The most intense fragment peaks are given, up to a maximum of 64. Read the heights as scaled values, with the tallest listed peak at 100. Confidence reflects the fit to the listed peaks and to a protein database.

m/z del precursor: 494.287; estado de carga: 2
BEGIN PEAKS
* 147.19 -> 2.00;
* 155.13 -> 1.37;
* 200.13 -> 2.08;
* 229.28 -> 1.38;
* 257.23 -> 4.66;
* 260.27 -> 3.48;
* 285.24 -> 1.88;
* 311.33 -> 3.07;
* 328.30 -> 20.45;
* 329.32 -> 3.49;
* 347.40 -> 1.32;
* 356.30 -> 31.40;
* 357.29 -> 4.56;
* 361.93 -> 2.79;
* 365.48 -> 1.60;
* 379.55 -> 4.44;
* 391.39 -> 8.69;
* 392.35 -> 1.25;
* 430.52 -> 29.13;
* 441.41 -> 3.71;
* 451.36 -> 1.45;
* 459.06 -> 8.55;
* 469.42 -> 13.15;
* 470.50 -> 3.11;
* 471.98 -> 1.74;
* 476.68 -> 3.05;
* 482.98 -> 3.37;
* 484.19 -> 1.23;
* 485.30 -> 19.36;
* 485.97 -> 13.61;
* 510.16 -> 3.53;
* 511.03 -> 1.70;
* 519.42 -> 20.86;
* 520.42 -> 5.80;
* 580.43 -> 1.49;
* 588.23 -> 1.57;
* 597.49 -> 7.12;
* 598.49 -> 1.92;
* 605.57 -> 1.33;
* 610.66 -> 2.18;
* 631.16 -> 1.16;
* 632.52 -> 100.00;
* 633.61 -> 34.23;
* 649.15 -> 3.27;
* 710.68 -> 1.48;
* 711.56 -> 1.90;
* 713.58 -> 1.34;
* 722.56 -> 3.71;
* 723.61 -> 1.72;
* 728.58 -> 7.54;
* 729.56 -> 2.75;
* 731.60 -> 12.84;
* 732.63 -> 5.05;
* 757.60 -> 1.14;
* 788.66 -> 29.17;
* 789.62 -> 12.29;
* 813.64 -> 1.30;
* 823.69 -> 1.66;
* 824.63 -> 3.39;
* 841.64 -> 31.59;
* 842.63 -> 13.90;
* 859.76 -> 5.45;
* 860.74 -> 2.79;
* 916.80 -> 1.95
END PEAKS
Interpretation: AGAGVIQMIK (confident, 99%)
Calculated monoisotopic mass: 986.5583 Da; Intensity explained: 83%; Bonds covered: 9 of 9; Species: Selaginella moellendorffii; Precursor neutral mass: 986.559 Da; Stretches of unproven order: none
Marked peaks:
BEGIN PEAKS
* 147.19 -> 2.00 "y(1)";
* 155.13 -> 1.37 "unassigned";
* 200.13 -> 2.08 "b(3)";
* 229.28 -> 1.38 "unassigned";
* 257.23 -> 4.66 "b(4)";
* 260.27 -> 3.48 "y(2)";
* 285.24 -> 1.88 "unassigned";
* 311.33 -> 3.07 "unassigned";
* 328.30 -> 20.45 "a(5)";
* 329.32 -> 3.49 "unassigned";
* 347.40 -> 1.32 "unassigned";
* 356.30 -> 31.40 "b(5)";
* 357.29 -> 4.56 "b(5) 13C";
* 361.93 -> 2.79 "unassigned";
* 365.48 -> 1.60 "unassigned";
* 379.55 -> 4.44 "unassigned";
* 391.39 -> 8.69 "y(3)";
* 392.35 -> 1.25 "y(3) 13C";
* 430.52 -> 29.13 "y(8)++";
* 441.41 -> 3.71 "a(6)";
* 451.36 -> 1.45 "unassigned";
* 459.06 -> 8.55 "y(9)++";
* 469.42 -> 13.15 "b(6)";
* 470.50 -> 3.11 "b(6) 13C";
* 471.98 -> 1.74 "unassigned";
* 476.68 -> 3.05 "unassigned";
* 482.98 -> 3.37 "unassigned";
* 484.19 -> 1.23 "unassigned";
* 485.30 -> 19.36 "precursor-H2O++";
* 485.97 -> 13.61 "unassigned";
* 510.16 -> 3.53 "unassigned";
* 511.03 -> 1.70 "unassigned";
* 519.42 -> 20.86 "y(4)";
* 520.42 -> 5.80 "y(4) 13C";
* 580.43 -> 1.49 "unassigned";
* 588.23 -> 1.57 "unassigned";
* 597.49 -> 7.12 "b(7)";
* 598.49 -> 1.92 "b(7) 13C";
* 605.57 -> 1.33 "unassigned";
* 610.66 -> 2.18 "unassigned";
* 631.16 -> 1.16 "unassigned";
* 632.52 -> 100.00 "y(5)";
* 633.61 -> 34.23 "y(5) 13C";
* 649.15 -> 3.27 "unassigned";
* 710.68 -> 1.48 "unassigned";
* 711.56 -> 1.90 "unassigned";
* 713.58 -> 1.34 "unassigned";
* 722.56 -> 3.71 "unassigned";
* 723.61 -> 1.72 "unassigned";
* 728.58 -> 7.54 "b(8)";
* 729.56 -> 2.75 "b(8) 13C";
* 731.60 -> 12.84 "y(6)";
* 732.63 -> 5.05 "y(6) 13C";
* 757.60 -> 1.14 "unassigned";
* 788.66 -> 29.17 "y(7)";
* 789.62 -> 12.29 "y(7) 13C";
* 813.64 -> 1.30 "unassigned";
* 823.69 -> 1.66 "unassigned";
* 824.63 -> 3.39 "b(9)-NH3";
* 841.64 -> 31.59 "b(9)";
* 842.63 -> 13.90 "unassigned";
* 859.76 -> 5.45 "y(8)";
* 860.74 -> 2.79 "y(8) 13C";
* 916.80 -> 1.95 "unassigned"
END PEAKS

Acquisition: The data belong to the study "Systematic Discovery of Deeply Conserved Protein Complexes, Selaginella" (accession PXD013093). Organism: Selaginella moellendorffii. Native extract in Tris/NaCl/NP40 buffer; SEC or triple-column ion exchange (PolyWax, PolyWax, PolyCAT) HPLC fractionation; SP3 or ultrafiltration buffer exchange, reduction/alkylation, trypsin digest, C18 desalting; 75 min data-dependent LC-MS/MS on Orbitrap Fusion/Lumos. The sample: run type: fraction series; material: green tissue; extract: native protein extract, size exclusion chromatography; fraction: SEC fraction 26. The proteins were cleaved with trypsin. Instrument: Orbitrap Fusion Lumos. MS2 resolution: low (0.5 m/z tolerance).